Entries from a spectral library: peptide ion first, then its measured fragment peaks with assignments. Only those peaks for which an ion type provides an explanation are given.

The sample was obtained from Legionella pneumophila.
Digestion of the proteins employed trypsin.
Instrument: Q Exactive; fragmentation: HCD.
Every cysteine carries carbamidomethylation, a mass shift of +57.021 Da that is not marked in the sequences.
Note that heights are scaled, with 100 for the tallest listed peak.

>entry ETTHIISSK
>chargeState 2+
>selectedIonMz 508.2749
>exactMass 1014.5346
101.108 | 6 imm K
110.072 | 100 imm H
129.102 | 46 y1-H2O
130.086 | 37 y1-NH3
147.113 | 47 y1
203.103 | 8 a2
213.087 | 8 b2-H2O
223.155 | 18 HI-CO internal
234.145 | 23 y2
239.114 | 5 TH internal
251.150 | 16 HI internal
321.177 | 24 y3
342.706 | 7 y6(2+)
352.199 | 5 THI internal
434.260 | 30 y4
451.194 | 25 b4-H2O
469.205 | 6 b4
499.270 | 20 p-H2O(2+)
547.345 | 20 y5
564.277 | 19 b5-H2O
582.288 | 8 b5
677.364 | 5 b6-H2O
684.404 | 6 y6
785.452 | 26 y7
Chance of being right: 99%

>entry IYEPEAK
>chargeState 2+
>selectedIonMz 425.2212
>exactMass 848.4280
102.055 | 7 imm E
129.102 | 26 y1-H2O
130.086 | 6 y1-NH3
136.076 | 80 imm Y
147.113 | 11 y1
199.108 | 4 EP-CO internal
200.139 | 5 y2-H2O
201.087 | 3 EA internal
201.123 | 4 y2-NH3
209.092 | 4 EP-H2O internal
218.150 | 48 y2
227.103 | 13 EP internal
249.160 | 76 a2
265.118 | 4 YE-CO internal
277.155 | 18 b2
293.113 | 7 YE internal
298.140 | 16 PEA internal
329.182 | 8 y3-H2O
347.193 | 6 y3
427.182 | 1 EPEA internal
444.245 | 100 y4
519.209 | 4 YEPE internal
555.278 | 56 y5-H2O
573.288 | 31 y5
736.351 | 65 y6
Chance of being right: 99%